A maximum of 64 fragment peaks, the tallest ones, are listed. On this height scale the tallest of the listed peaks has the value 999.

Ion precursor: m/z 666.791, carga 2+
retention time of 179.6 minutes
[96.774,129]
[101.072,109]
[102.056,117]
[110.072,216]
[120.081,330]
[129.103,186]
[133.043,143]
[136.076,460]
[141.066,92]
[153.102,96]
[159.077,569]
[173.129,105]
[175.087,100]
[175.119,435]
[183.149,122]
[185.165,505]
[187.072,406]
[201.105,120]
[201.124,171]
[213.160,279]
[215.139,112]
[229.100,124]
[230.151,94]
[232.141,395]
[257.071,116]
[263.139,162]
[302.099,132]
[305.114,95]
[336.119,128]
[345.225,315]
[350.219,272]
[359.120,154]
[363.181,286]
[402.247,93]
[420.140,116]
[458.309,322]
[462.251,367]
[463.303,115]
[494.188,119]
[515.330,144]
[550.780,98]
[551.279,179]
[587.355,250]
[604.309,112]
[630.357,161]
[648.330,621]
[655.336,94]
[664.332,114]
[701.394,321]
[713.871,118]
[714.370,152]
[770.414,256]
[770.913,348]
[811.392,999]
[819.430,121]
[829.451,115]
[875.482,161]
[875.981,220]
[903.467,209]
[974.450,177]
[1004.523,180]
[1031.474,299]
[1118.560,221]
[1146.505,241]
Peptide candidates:
1. DADGYFW[Oxidation]VMGR | confident, 98%
Modified residues: oxidation on W7 | Molecular formula: C60H81N15O18S | Theoretical neutral mass: 1331.5605 Da | Intensity explained: 38% | Bond coverage: 8 of 10 | Precursor neutral mass: 1331.567 Da
Matched peaks:
ion	m/z
y1	175.119
y2	232.141
y3	363.181
y4	462.251
y6	811.392
y7	974.450
y8	1031.474
y9	1146.505
b2	187.072
b3	302.099
b4	359.120
a2	159.077
int(DGY)	336.119
imm(F)	120.081
imm(Y)	136.076

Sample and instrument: Sample details: organism: Synechococcus; treatment: cyanophage infection. Protease for the digest: trypsin. Mass spectrometer: Q Exactive. Fragmentation method: HCD.